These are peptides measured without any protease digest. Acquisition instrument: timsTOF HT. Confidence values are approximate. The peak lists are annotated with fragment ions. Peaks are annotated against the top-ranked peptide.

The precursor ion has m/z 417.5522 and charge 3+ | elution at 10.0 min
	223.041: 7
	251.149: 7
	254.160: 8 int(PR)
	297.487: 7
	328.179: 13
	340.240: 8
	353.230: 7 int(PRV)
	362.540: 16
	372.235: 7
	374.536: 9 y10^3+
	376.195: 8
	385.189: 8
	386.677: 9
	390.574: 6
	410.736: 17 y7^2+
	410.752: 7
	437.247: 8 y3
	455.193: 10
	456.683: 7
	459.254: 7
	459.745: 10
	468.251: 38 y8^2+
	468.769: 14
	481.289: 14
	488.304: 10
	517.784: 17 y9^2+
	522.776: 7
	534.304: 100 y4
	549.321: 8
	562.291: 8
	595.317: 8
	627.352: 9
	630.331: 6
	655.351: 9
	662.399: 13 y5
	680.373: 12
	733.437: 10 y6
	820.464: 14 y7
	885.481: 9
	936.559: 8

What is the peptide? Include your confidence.
ESVDSAKPRVY (firm, 99%)